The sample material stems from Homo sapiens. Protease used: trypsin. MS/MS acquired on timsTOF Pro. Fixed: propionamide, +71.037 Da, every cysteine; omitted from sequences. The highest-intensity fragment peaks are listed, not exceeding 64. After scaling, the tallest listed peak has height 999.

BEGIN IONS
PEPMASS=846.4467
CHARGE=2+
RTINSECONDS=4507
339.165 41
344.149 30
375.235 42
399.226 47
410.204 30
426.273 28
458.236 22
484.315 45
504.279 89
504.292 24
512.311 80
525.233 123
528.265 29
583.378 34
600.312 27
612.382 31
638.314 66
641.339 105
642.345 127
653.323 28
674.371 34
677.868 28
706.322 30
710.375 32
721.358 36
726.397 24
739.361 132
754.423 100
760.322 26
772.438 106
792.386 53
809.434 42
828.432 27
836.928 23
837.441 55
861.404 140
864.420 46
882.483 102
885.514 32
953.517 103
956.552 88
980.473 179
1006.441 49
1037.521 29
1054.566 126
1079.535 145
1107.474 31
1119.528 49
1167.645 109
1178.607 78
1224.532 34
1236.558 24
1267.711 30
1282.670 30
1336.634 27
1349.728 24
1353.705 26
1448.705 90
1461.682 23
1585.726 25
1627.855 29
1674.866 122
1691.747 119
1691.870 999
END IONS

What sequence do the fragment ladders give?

Converting the precursor at m/z 846.4467 (2+) to neutral mass gives 1690.879 Da.

Stepping through the y ions from the C-terminus, beginning from water plus a proton (19.018):
y? 375.235: +356.217 = a stretch that the mass alone does not identify
y? 504.279: +129.044 = E
y? 641.339: +137.060 = H
y? 754.423: +113.084 = L/I
y? 882.483: +128.060 = Q
y? 953.517: +71.034 = A
y? 1054.566: +101.049 = T
y? 1167.645: +113.079 = L/I
y? 1282.670: +115.025 = D
y? 1353.705: +71.035 = A
Taking the last y ion from MH+ leaves 338.18 = a stretch that the mass alone does not identify

In the b series, reading runs from the N-terminus and begins at a proton (1.007):
b? 339.165: +338.158 = a stretch that the mass alone does not identify
b? 410.204: +71.039 = A
b? 525.233: +115.029 = D
b? 638.314: +113.081 = L/I
b? 739.361: +101.047 = T

Combined: <338.158>ADLTAQLHE<356.217>. These steps give only the mass of each gap. L stands for leucine or isoleucine, which have the same mass.

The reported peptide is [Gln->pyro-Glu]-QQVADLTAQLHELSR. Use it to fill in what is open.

[Gln->pyro-Glu]-QQV accounts for the 338.158 gap (calc. 338.159).
LSR accounts for the 356.217 gap (calc. 356.217).
The peptide's calculated mass is 1690.864 Da.

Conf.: almost certain
Interpreted peaks: 339.17 -> b3, 375.24 -> y3, 399.23 -> internal-VADL, 410.20 -> b4, 504.28 -> y4, 525.23 -> b5, 638.31 -> b6, 641.34 -> y5, 721.36 -> b7-H2O, 739.36 -> b7, 754.42 -> y6, 792.39 -> b8-H2O, 837.44 -> precursor-H2O^2, 882.48 -> y7, 953.52 -> y8, 1037.52 -> y9-NH3, 1054.57 -> y9, 1167.65 -> y10, 1282.67 -> y11, 1353.71 -> y12, 1691.87 -> precursor